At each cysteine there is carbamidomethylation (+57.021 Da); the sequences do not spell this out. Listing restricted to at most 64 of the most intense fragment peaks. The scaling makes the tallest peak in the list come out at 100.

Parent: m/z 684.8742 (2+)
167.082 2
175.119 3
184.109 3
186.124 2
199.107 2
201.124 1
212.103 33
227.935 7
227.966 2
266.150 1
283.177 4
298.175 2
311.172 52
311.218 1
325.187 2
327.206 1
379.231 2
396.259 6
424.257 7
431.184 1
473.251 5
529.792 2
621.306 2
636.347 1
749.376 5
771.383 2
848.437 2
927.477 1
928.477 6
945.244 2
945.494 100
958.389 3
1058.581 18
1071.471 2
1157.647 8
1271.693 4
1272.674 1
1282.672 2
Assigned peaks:
y8 945.494
b3 311.172
b2 212.103
y9 1058.581
y10 1157.647
b4 424.257
a4 396.259
y8-NH3 928.477
y8++ 473.251
y6 749.376
a3 283.177
y11 1271.693
y1 175.119
a2 184.109
y5 621.306
y7 848.437
internal-PVQ 325.187
y9++ 529.792
internal-GK 186.124
y8-H2O 927.477
internal-NVL 327.206
y11++ 636.347
Peptide matches:
1) PNVLPVQCTGKR	99%
Mods: only the fixed ones
Chemical formula: C58H101N19O17S
Theoretical neutral mass: 1367.7344 Da
Share of listed intensity explained: 89%
Backbone bonds with an ion: 8 of 11
Protein's organism: Mus musculus
Neutral mass: 1367.734 Da

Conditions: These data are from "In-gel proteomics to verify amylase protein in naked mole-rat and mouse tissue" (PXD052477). The study covers Mus musculus and Heterocephalus glaber. Conditions of this sample: extract: in-gel tryptic digest. Peptides were produced with trypsin as the protease. MS/MS on Orbitrap Exploris 480, fragmentation by HCD.